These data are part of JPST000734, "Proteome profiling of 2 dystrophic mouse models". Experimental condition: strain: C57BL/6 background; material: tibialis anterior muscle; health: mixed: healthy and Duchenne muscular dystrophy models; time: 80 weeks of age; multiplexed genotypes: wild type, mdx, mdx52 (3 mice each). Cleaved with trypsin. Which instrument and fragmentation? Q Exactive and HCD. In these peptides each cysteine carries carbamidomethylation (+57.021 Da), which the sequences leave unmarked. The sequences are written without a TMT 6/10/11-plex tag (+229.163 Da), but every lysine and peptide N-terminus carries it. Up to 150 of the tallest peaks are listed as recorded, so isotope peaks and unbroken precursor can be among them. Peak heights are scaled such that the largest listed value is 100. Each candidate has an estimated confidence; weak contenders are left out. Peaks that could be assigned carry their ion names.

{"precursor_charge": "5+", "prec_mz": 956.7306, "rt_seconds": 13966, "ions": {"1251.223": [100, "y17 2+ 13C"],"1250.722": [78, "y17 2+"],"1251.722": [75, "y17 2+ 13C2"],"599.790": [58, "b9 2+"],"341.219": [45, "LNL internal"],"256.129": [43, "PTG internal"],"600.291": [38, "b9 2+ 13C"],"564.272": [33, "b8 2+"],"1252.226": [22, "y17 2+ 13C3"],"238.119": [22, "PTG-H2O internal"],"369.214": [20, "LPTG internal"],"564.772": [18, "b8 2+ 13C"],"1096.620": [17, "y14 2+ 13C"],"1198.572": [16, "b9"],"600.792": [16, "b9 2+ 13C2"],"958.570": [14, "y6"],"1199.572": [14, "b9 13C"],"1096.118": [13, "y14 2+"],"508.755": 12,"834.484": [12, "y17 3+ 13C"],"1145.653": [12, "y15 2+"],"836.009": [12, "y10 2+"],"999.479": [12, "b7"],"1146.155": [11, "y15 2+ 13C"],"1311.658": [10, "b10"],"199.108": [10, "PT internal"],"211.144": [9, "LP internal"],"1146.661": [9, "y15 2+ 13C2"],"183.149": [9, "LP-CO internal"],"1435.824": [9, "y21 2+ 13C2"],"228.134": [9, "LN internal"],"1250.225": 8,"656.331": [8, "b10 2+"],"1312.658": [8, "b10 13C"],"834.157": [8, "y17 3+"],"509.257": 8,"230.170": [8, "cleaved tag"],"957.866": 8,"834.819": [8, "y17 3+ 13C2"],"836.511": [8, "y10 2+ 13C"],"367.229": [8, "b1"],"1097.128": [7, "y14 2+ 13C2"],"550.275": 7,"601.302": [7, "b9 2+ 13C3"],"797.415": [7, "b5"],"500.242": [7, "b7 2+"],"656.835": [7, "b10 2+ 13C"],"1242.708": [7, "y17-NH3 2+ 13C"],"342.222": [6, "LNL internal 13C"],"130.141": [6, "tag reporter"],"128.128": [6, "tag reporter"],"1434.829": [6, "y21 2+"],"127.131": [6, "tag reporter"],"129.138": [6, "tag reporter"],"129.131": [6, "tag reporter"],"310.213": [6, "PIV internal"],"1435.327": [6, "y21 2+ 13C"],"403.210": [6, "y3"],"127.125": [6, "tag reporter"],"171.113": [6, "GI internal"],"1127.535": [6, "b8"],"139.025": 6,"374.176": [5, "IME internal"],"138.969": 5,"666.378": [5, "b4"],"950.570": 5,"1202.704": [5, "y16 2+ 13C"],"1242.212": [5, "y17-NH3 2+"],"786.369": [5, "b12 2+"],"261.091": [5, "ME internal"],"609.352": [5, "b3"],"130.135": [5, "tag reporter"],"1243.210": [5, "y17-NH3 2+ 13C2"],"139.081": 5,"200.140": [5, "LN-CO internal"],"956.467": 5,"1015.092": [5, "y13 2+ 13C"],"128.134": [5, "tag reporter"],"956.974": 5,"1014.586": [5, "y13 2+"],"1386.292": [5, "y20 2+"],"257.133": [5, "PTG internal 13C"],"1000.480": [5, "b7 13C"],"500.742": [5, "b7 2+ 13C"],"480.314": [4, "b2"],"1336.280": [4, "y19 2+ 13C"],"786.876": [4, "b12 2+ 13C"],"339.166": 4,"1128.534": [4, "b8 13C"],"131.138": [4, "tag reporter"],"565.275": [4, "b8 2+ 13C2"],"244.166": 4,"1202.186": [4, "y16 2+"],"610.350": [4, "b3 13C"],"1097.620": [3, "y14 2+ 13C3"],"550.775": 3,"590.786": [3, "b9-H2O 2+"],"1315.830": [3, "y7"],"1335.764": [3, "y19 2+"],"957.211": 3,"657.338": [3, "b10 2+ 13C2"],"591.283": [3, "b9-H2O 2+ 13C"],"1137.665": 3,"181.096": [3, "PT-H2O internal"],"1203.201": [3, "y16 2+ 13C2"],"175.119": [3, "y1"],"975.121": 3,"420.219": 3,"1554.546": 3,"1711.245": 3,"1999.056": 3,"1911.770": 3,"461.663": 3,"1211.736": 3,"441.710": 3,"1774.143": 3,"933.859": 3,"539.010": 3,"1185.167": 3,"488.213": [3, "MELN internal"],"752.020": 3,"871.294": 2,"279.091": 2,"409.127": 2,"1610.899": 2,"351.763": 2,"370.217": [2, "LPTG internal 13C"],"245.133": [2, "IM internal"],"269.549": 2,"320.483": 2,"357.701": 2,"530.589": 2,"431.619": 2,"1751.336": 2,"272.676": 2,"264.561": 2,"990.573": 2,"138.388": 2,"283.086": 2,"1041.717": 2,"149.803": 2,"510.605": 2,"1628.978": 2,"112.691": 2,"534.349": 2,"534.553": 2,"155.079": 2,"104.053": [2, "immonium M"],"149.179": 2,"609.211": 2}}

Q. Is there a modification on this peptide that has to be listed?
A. None.

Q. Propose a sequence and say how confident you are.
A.
1. HLEGMSDQAIMELNLPTGIPIVYELDQNLKPTKPMR	probable